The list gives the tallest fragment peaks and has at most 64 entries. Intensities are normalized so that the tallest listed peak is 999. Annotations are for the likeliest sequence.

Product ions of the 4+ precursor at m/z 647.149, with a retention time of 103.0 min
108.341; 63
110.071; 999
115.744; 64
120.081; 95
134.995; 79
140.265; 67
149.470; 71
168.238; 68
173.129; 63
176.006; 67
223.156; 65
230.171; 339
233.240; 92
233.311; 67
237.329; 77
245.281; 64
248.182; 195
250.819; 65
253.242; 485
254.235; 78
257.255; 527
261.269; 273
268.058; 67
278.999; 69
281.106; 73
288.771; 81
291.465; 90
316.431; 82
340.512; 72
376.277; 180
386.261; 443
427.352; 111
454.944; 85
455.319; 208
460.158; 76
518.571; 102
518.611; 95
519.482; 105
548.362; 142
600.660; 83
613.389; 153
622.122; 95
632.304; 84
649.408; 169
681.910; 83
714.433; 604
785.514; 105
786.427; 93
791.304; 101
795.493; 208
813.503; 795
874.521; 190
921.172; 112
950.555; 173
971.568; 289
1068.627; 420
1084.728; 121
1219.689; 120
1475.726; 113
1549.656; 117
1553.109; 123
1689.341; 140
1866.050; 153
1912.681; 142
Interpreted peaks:
  110.07 Imm-H
  230.17 tag ion
  376.28 y1
  548.36 y3
  613.39 b4
  649.41 y4
  714.43 b5
  785.51 a6
  795.49 b6-H2O
  813.50 b6
  874.52 y6
  950.56 b7
  971.57 y7
  1068.63 y8
Interpretation: [TMT6plex]-IQAATVHIPK[TMT6plex]PPPQTTAK[TMT6plex] (prob. 0.99)
Intensity explained: 44%
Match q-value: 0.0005
Protein match: Sperm flagellar protein 2 (MGAL_10B022787, A0A8B6BJV7)
Location: 204-221
Species: Mytilus galloprovincialis
Neutral mass: 2584.567 Da
Residues the ladder does not order: I1-A4, I8-K10, P13-Q14, T16-A17

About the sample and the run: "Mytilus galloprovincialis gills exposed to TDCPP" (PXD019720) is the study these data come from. The sample was prepared from Mytilus galloprovincialis. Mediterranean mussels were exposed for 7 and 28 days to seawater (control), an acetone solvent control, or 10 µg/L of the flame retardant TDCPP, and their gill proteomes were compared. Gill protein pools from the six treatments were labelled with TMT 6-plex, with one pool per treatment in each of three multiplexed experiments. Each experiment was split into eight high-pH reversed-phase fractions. Recorded for this sample: run type: fraction series; material: gills; mixed conditions: control, solvent control (acetone) and TDCPP 10 µg/L at 7 and 28 days; extract: high pH reversed-phase peptide fraction; fraction: fraction 8. Enzymatic digestion was performed using trypsin. The peptides were measured on LTQ Orbitrap Elite.